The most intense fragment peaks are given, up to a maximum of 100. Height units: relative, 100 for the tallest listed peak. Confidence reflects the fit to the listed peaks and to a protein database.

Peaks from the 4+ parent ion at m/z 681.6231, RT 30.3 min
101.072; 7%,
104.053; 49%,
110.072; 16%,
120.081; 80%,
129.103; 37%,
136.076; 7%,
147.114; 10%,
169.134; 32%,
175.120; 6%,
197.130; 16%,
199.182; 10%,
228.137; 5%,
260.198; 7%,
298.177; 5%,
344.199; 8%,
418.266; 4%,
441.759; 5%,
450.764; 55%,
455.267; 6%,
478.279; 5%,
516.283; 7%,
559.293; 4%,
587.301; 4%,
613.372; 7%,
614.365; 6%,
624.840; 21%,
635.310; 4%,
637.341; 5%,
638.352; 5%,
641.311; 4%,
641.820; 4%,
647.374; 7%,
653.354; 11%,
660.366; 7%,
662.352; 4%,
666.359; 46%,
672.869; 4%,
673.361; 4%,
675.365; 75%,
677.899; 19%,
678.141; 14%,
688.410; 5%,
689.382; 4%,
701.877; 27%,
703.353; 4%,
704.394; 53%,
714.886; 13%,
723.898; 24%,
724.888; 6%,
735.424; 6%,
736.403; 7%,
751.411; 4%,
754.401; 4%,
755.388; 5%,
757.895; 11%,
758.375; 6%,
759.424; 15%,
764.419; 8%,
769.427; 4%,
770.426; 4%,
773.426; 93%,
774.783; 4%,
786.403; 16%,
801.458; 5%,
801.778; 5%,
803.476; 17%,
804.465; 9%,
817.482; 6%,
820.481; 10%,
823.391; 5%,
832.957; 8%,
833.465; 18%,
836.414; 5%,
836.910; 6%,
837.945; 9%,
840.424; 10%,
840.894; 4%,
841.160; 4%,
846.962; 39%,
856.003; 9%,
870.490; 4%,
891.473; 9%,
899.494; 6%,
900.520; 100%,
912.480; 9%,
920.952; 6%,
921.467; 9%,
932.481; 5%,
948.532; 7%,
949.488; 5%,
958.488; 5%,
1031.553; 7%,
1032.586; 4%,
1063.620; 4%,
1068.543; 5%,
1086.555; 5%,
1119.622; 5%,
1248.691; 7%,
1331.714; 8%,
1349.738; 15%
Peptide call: AGVLHTLRGDVETPVFMPVGTQATVK
How sure: 99%
Elemental formula: C121H199N33O36S
Precursor error: +5.7 ppm
Explained intensity: 66%
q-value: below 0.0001
Residues the ladder does not order: A1-V3, L4-H5, T6-V11, T21-Q22, A23-V25
Interpreted peaks: 147.114 = y1 | 418.266 = y4 | 647.374 = y6 | 704.394 = y7 | 803.476 = y8 | 900.520 = y9 | 450.764 = y9(2+) | 1031.553 = y10 | 516.283 = y10(2+) | 228.137 = b3 | 478.279 = b5 | 1119.622 = b11 | 1248.691 = b12 | 624.840 = b12(2+) | 1349.738 = b13 | 675.365 = b13(2+) | 723.898 = b14(2+) | 773.426 = b15(2+) | 846.962 = b16(2+) | 912.480 = b17(2+) | 129.103 = y1-H2O | 441.759 = y9-H2O(2+) | 1331.714 = b13-H2O | 666.359 = b13-H2O(2+) | 714.886 = b14-H2O(2+) | 764.419 = b15-H2O(2+) | 837.945 = b16-H2O(2+) | 101.072 = a2 | 169.134 = int(PV-CO) | 197.130 = int(PV) | 298.177 = int(TPV) | 344.199 = int(PVF) | 104.053 = M immonium | 110.072 = H immonium | 120.081 = F immonium

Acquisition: Organism of origin: Desulfofundulus sp. TPOSR. Protein digestion was performed with trypsin. Instrument: Orbitrap Exploris 480 (fragmentation by HCD).